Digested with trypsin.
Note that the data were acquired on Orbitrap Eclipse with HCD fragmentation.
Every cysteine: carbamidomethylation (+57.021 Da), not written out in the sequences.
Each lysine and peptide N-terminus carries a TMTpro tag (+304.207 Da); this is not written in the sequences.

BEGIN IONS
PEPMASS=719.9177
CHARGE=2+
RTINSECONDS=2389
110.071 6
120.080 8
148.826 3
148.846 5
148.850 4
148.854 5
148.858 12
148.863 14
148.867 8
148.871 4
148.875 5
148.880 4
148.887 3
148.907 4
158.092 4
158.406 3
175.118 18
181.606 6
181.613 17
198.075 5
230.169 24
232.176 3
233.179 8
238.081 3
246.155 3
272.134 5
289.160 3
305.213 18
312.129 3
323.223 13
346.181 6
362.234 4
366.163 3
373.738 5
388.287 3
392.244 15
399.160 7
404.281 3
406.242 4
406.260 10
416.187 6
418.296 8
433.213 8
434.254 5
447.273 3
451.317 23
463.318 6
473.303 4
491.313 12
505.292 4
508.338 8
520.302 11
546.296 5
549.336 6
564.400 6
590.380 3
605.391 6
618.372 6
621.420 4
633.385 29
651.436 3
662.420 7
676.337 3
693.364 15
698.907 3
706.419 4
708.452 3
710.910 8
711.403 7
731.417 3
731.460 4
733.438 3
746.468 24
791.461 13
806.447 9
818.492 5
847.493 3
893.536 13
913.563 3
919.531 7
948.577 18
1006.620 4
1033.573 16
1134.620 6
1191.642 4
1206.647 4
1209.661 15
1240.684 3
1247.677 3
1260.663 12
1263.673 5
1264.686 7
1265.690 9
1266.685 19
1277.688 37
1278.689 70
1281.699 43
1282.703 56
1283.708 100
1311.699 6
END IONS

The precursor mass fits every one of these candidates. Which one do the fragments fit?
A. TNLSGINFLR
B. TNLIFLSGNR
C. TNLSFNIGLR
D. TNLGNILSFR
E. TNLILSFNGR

Option: B; peptide: TNLIFLSGNR. Matched fragment ions of the b and y series: 7 for A, 15 for B, 7 for C, 7 for D and 10 for E.

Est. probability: 0.99
Peak identities: immonium F at 120.080; y1-17 at 158.092; y1 at 175.118; y2-17 at 272.134; y2 at 289.160; intact tag at 305.213; y3 at 346.181; b1 at 406.260; y4-17 at 416.187; y4 at 433.213; b2 at 520.302; y5 at 546.296; a3 at 605.391; b3 at 633.385; y6-17 at 676.337; y6 at 693.364; parent-18(2+) at 710.910; parent-17(2+) at 711.403; b4 at 746.468; y7 at 806.447; b5 at 893.536; y8 at 919.531; b6 at 1006.620; y9 at 1033.573